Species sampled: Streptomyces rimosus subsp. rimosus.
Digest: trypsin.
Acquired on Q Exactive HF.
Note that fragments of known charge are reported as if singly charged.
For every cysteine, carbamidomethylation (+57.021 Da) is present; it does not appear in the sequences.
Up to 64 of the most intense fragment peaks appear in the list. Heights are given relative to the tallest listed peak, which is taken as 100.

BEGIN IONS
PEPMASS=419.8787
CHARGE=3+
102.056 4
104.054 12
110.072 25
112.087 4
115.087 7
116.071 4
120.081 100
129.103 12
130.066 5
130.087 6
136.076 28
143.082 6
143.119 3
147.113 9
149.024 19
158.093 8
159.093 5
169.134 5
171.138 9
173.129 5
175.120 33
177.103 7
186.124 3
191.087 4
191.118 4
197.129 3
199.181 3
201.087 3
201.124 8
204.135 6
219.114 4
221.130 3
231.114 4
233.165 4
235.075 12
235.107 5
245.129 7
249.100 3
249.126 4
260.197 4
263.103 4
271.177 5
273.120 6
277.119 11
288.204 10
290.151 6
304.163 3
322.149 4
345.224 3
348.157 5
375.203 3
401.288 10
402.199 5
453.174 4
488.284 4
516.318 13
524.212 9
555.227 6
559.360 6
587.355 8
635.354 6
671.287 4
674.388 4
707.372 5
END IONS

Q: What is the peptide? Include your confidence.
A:
#1 AEHDAFADILR [confident, 99%]

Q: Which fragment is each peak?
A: imm F = 120.08, y1 = 175.12, imm H = 110.07, y4 = 516.32, y2 = 288.20, y3 = 401.29, b5 = 524.21, y5 = 587.36, y1-NH3 = 158.09, AFA internal = 290.15, y2-NH3 = 271.18, imm E = 102.06, imm R-NH3 = 112.09, b4 = 453.17, AF-CO internal = 191.12, AF internal = 219.11, b6 = 671.29, b2 = 201.09

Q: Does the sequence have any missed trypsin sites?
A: No site was missed.